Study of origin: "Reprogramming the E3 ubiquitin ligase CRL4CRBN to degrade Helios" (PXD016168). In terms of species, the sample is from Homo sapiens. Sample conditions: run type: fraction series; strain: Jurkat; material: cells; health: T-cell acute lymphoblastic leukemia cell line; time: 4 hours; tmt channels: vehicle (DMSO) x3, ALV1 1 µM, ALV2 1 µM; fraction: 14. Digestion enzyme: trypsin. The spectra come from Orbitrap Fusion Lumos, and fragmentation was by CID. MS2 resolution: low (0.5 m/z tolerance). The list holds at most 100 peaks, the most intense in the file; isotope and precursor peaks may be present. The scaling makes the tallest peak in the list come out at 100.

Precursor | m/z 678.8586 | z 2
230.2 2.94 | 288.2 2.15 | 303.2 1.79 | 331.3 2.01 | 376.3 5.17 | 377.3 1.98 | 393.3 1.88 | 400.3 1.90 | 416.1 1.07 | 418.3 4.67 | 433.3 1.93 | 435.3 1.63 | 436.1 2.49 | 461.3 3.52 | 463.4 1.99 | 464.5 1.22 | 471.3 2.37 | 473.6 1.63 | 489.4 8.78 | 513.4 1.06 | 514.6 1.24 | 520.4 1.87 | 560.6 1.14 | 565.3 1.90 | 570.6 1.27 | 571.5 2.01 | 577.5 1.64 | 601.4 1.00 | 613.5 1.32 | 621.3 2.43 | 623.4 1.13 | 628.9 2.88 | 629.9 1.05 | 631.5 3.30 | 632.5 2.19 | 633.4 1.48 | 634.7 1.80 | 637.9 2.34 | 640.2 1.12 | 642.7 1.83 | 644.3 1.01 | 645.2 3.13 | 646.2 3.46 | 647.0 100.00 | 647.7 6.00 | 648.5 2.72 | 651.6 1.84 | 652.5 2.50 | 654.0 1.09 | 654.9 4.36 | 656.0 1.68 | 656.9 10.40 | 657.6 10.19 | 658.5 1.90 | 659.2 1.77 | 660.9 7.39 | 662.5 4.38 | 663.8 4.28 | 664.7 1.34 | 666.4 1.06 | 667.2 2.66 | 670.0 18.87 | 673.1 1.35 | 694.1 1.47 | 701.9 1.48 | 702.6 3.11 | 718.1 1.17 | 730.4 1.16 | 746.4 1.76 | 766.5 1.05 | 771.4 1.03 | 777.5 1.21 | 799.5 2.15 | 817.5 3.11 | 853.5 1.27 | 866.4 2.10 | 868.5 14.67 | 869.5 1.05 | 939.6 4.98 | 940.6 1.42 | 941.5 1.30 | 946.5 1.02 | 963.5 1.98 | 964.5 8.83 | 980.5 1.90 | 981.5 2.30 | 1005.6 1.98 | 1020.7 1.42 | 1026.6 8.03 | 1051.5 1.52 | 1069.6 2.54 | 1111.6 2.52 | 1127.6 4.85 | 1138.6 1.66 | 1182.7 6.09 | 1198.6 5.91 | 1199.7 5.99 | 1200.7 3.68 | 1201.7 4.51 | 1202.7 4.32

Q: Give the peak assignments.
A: 331.3 b1, 376.3 y3-NH3, 418.3 b2, 471.3 b3-H2O, 489.4 b3, 670.0 precursor-H2O++, 799.5 b7-H2O, 817.5 b7, 868.5 y8, 869.5 y8 isotope, 939.6 y9, 940.6 y9 isotope, 964.5 b8, 1026.6 y10, 1111.6 b9, 1182.7 b10

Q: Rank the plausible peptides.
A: [TMT6plex]-TSAPSGSFFAR [secure]

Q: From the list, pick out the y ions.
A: y8, y9 and y10.